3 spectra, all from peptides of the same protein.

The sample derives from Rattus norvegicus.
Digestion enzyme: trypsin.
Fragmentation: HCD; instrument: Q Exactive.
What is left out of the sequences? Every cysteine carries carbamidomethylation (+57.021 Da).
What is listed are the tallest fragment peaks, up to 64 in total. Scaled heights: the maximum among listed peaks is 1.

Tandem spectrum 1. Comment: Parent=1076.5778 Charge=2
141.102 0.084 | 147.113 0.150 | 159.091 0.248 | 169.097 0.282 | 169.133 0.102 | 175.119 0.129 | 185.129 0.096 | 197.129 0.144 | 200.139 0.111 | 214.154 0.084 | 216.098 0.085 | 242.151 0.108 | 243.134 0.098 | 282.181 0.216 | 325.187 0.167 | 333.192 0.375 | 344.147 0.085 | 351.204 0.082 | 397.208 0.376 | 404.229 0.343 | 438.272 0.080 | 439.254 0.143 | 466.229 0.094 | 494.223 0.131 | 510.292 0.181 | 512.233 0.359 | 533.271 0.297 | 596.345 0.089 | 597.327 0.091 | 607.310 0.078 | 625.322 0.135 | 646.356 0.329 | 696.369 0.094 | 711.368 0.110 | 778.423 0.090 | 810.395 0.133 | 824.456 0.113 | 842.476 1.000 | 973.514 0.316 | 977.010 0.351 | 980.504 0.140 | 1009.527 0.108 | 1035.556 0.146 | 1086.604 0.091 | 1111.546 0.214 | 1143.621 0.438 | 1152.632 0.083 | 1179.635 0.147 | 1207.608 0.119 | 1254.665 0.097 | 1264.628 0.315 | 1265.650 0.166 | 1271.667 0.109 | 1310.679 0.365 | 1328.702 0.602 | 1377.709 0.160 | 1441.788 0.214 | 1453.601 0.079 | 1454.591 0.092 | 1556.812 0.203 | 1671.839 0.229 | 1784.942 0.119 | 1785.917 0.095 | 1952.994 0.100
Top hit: AKPALDDLGQGLMPVLEAWK
Estimated confidence: high, 99%
Other possibilities: n/a
Identified fragments:
- y1, 147.113
- y2, 333.192
- y3, 404.229
- y4, 533.271
- y5, 646.356
- y7, 842.476
- y8, 973.514
- y9, 1086.604
- y10, 1143.621
- y12, 1328.702
- y13, 1441.788
- y14, 1556.812
- y15, 1671.839
- y18(2+), 977.010
- b2, 200.139
- b6, 596.345
- b7, 711.368
- b8, 824.456
- b10, 1009.527
- b12, 1179.635
- b13, 1310.679
- y11-NH3, 1254.665
- b4-NH3, 351.204
- int PA-CO, 141.102
- int PA, 169.097
- int PV-CO, 169.133
- int AL, 185.129
- int PV, 197.129
- int LE, 243.134
- int PAL, 282.181
- int LDD, 344.147
- int PALD, 397.208
- int PVLE, 439.254
- int PVLEA, 510.292
- int PALDD, 512.233
- int PALDDL, 625.322
- int PVLEAW, 696.369
- immonium W, 159.091

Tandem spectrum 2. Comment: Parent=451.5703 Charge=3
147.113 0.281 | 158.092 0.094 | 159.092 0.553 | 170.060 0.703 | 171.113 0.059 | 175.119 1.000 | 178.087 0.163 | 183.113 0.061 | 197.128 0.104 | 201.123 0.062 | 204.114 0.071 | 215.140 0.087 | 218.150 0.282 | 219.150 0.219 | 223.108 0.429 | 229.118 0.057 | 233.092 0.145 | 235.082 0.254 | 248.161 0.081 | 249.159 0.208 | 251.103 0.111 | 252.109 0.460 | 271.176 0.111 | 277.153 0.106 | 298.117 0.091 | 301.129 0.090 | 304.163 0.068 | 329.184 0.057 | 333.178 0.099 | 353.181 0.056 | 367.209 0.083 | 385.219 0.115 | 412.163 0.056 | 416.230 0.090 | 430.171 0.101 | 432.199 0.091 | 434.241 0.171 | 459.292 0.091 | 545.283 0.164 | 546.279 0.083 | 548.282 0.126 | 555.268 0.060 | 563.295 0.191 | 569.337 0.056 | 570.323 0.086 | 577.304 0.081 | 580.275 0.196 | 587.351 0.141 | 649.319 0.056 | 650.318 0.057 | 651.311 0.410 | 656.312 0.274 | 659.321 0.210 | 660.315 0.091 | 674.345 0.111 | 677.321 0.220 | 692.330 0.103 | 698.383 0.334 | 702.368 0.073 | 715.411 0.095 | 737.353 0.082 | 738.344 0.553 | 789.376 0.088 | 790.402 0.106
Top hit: NHPTLIEYHTK
Estimated confidence: high, 99%
Other possibilities: n/a
Identified fragments:
- y1, 147.113
- y2, 248.161
- y3, 385.219
- y4, 548.282
- y5, 677.321
- y6, 790.402
- b2, 252.109
- b5, 563.295
- y3-H2O, 367.209
- y5-H2O, 659.321
- b2-NH3, 235.082
- b4-H2O, 432.199
- b5-H2O, 545.283
- int EYH-H2O, 412.163
- int EYH, 430.171

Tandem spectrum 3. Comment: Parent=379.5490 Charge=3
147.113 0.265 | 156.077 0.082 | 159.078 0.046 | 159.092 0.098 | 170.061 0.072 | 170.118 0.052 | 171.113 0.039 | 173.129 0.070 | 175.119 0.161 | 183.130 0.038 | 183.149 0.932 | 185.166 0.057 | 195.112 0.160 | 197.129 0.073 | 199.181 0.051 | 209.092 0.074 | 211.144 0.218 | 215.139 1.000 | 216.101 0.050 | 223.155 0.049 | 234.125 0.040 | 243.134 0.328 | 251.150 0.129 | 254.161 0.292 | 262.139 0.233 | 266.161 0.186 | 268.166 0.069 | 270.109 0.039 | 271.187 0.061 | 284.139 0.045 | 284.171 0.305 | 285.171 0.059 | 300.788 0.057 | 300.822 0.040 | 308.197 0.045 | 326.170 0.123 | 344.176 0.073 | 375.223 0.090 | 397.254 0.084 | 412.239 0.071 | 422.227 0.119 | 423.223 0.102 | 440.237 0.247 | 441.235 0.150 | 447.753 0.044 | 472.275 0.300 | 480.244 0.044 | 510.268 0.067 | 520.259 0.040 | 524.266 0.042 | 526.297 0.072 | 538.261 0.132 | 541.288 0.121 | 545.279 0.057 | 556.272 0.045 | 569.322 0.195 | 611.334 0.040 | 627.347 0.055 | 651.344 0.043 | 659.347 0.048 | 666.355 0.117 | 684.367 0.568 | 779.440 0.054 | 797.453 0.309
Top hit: LEPLGTELHK
Estimated confidence: high, 99%
Other possibilities: n/a
Identified fragments:
- y1, 147.113
- y2, 284.171
- y3, 397.254
- y4, 526.297
- y5, 627.347
- y6, 684.367
- y7, 797.453
- y8(2+), 447.753
- b2, 243.134
- b6, 611.334
- y2-H2O, 266.161
- y6-H2O, 666.355
- y7-H2O, 779.440
- a2, 215.139
- int PLG, 268.166

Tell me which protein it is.
Apolipoprotein A-I (Apoa1, P04639).

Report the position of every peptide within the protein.
LEPLGTELHK (142-151), NHPTLIEYHTK (202-212), AKPALDDLGQGLMPVLEAWK (224-243).

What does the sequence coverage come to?
Residues covered: 41; residues in the protein: 259; coverage: 16%.